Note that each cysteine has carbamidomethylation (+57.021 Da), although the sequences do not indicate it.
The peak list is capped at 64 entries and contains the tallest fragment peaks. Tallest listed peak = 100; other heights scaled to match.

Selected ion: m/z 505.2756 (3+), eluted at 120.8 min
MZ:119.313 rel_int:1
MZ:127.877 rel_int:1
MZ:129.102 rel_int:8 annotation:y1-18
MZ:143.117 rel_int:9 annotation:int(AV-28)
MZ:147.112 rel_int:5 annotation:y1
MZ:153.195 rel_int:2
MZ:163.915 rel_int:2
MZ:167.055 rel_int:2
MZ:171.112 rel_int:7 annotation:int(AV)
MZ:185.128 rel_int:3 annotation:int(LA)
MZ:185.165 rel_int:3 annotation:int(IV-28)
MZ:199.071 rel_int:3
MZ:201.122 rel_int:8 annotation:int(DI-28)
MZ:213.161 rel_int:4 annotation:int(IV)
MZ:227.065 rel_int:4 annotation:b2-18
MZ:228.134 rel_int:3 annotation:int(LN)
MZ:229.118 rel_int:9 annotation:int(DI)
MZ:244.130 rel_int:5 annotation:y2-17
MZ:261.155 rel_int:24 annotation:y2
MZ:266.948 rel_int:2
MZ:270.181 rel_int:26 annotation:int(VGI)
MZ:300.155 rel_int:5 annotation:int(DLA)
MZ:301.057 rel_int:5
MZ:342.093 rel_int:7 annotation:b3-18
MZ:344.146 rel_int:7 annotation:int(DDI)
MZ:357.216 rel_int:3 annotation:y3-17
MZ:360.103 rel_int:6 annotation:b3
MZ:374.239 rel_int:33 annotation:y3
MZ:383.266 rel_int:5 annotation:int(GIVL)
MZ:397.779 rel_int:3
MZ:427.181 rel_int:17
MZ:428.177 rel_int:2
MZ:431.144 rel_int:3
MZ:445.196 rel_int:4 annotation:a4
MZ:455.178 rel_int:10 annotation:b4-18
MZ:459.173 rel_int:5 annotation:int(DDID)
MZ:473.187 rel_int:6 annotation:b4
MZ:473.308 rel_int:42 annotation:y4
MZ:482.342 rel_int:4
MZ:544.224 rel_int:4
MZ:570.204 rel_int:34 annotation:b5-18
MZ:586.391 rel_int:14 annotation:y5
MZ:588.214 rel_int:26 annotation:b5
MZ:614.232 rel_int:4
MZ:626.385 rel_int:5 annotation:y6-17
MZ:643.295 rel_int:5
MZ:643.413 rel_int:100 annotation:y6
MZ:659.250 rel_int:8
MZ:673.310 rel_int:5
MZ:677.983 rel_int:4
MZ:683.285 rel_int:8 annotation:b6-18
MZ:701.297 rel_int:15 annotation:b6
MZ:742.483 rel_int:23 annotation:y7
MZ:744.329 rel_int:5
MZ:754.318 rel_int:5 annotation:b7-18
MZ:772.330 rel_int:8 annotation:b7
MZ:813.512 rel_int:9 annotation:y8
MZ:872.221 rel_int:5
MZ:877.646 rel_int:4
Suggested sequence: EDDIDLAVGIVLNK - confident
Elemental formula: C66H112N16O24; Calculated mass: 1512.8035 Da; Precursor error: +0.9 ppm; Share of listed intensity explained: 84%; Bonds covered: 11 of 13; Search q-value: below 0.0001; Protein: Pyrimidine-nucleoside phosphorylase (pdp, Q99SC3); Position in protein: 369-382; Protein's organism: Staphylococcus aureus; Neutral mass: 1512.805 Da; Residues whose order the peaks leave open: E1-D3

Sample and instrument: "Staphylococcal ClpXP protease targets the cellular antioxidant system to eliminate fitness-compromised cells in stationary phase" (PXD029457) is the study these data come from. The sample was obtained from Staphylococcus aureus. The protein sample was treated with trypsin for digestion. Instrument for these spectra: Orbitrap Fusion Lumos.